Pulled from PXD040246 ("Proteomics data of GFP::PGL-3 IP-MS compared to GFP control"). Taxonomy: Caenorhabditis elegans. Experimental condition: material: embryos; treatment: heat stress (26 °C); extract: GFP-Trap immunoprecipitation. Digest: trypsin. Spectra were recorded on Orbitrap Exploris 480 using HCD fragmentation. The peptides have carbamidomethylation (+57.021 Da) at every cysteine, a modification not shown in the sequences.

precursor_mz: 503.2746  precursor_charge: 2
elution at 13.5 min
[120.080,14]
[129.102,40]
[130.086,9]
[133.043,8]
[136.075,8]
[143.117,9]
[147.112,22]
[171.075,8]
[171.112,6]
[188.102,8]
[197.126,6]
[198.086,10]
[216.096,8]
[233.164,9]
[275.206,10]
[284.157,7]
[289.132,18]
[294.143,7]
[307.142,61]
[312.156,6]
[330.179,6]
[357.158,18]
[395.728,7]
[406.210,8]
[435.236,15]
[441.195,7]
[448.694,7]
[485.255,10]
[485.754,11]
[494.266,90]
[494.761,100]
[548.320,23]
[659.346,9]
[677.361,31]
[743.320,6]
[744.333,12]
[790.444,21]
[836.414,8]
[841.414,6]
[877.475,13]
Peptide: QSIELCKK
Confidence: high
Not ruled out: n/a
PTMs: only the fixed ones | Molecular formula: C42H76N12O14S | Calculated mass: 1004.5325 Da | Bonds covered: 7 of 7 | Protein: Probable clathrin heavy chain 1 (chc-1, P34574) | Location: 1525-1532 | Taxon: Caenorhabditis elegans | Observed mass: 1004.535 Da
Annotation:
[120.080,14] "none"
[129.102,40] "y1-18"
[130.086,9] "y1-17"
[133.043,8] "imm. C(cam)"
[136.075,8] "none"
[143.117,9] "none"
[147.112,22] "y1"
[171.075,8] "none"
[171.112,6] "none"
[188.102,8] "a2"
[197.126,6] "none"
[198.086,10] "b2-18"
[216.096,8] "b2"
[233.164,9] "none"
[275.206,10] "y2"
[284.157,7] "none"
[289.132,18] "int CK"
[294.143,7] "none"
[307.142,61] "none"
[312.156,6] "b3-17"
[330.179,6] "y5-18^2+"
[357.158,18] "none"
[395.728,7] "y6^2+"
[406.210,8] "none"
[435.236,15] "y3"
[441.195,7] "b4-17"
[448.694,7] "none"
[485.255,10] "none"
[485.754,11] "none"
[494.266,90] "parent-18^2+"
[494.761,100] "parent-17^2+"
[548.320,23] "y4"
[659.346,9] "y5-18"
[677.361,31] "y5"
[743.320,6] "none"
[744.333,12] "none"
[790.444,21] "y6"
[836.414,8] "none"
[841.414,6] "b7-18"
[877.475,13] "y7"